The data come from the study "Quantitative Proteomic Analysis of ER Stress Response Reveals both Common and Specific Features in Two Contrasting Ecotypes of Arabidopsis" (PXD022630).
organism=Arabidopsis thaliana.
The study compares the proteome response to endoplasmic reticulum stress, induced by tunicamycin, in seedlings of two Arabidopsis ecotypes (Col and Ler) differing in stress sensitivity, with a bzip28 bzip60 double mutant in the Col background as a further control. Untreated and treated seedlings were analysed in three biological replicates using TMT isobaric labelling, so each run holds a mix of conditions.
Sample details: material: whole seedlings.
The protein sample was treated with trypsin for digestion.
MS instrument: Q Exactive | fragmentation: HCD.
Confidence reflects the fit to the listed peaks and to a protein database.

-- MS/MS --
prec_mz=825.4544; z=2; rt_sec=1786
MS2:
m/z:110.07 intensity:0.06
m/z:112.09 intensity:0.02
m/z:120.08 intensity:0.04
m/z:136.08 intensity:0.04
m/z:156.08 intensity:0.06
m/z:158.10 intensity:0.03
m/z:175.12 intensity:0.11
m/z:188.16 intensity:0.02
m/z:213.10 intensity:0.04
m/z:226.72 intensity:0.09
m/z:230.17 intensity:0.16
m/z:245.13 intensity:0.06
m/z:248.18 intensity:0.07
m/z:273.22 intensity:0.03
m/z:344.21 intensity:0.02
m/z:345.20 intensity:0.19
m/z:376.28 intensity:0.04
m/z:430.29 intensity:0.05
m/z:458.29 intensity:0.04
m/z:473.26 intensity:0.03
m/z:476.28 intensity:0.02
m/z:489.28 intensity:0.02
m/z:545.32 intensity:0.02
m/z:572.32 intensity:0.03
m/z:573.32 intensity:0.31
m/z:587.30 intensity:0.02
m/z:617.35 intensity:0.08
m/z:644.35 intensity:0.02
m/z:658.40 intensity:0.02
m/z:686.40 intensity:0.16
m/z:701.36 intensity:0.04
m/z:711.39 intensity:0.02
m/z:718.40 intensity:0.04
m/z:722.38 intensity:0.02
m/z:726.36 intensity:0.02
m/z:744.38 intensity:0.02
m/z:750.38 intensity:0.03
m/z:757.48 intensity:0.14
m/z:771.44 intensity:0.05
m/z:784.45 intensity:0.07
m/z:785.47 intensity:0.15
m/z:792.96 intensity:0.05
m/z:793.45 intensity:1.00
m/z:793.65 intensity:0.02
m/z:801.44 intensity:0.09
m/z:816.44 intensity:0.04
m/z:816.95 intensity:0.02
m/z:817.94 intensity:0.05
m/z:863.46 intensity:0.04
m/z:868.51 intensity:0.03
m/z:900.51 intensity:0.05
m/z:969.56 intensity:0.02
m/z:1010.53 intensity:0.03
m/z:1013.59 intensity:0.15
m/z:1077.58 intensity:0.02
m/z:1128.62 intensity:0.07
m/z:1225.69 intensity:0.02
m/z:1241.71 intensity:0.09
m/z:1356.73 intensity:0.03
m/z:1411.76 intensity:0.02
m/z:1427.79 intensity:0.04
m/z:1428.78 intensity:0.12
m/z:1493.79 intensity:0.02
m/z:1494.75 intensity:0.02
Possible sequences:
1) [TMT6plex]-DIDLVM[Oxidation]TQAGVSR | confident
Modified residues: a TMT 6/10/11-plex tag on the N-terminus and oxidation on M6 | Formula: C66[13C]4H121N18[15N]O24S | Calculated mass: 1648.8657 Da | Mass error: +17.3 ppm | Intensity explained: 71% | Backbone bonds with an ion: 9 of 12 | Precursor neutral mass: 1648.894 Da | Order not fixed by the main ion series: A9-S12
Annotated peaks: 112.09 [immonium R-NH3]; 158.10 [y1-NH3]; 175.12 [y1]; 230.17 [intact tag]; 245.13 [y2-NH3]; 345.20 [b1]; 430.29 [a2]; 458.29 [b2]; 489.28 [y5]; 545.32 [a3]; 573.32 [b3]; 617.35 [y6]; 644.35 [y12-H2O++]; 658.40 [a4]; 686.40 [b4]; 701.36 [y7-NH3]; 718.40 [y7]; 757.48 [a5]; 785.47 [b5]; 793.45 [precursor-CH4SO++]; 801.44 [y8-CH4SO]; 868.51 [b6-CH4SO]; 900.51 [y9-CH4SO]; 969.56 [b7-CH4SO]; 1013.59 [y10-CH4SO]; 1077.58 [y10]; 1128.62 [y11-CH4SO]; 1225.69 [b10-CH4SO]; 1241.71 [y12-CH4SO]